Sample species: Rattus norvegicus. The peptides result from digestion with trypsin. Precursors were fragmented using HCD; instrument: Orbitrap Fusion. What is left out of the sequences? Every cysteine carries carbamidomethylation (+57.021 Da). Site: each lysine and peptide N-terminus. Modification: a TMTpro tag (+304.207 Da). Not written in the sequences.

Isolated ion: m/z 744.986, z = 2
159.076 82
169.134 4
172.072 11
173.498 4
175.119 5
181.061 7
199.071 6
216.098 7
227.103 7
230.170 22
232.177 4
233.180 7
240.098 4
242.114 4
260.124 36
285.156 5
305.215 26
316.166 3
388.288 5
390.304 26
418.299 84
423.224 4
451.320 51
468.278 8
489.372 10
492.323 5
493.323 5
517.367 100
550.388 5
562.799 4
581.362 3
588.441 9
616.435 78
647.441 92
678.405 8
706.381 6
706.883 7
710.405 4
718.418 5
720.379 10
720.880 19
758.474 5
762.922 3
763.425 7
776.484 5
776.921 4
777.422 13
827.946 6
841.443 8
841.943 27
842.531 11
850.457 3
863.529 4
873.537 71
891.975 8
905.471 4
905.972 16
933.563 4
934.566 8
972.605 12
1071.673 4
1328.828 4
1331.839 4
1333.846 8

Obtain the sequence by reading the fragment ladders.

The precursor's neutral mass is 1487.957 Da, given m/z 744.986 and charge 2+.

The y-ion series, read from the C-terminus, with a start of 19.018 (water plus a proton):
y1 451.320: +432.302 = K(+304.21)
y2 550.388: +99.068 = V
y3 647.441: +97.053 = P
y4 776.484: +129.043 = E
y5 873.537: +97.053 = P
y6 972.605: +99.068 = V
y7 1071.673: +99.068 = V
From the final y ion to the whole peptide (MH+): 417.29 = L/I with the terminal +304.21

b series, read from the N-terminus, beginning at a proton (1.007):
b1 418.299: +417.292 = L/I with the terminal +304.21
b2 517.367: +99.068 = V
b3 616.435: +99.068 = V
b5 842.531: +226.096 = a gap consistent with E + P
What remains between the final b ion and the whole peptide (MH+, less water)? 628.42 = an unresolved gap

Answer: the peptide is LVVPEPVK, with calculated mass 1487.957 Da. Caveat: nothing in these steps tells L from I.

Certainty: confident
Assigned peaks: 451.320 is y1+ | 550.388 is y2+ | 647.441 is y3+ | 776.484 is y4+ | 873.537 is y5+ | 972.605 is y6+ | 1071.673 is y7+ | 418.299 is b1+ | 517.367 is b2+ | 616.435 is b3+ | 842.531 is b5+ | 758.474 is y4-H2O+ | 390.304 is a1+ | 489.372 is a2+ | 588.441 is a3+ | 227.103 is internal-PE | 423.224 is internal-VPEP | 305.215 is cleaved tag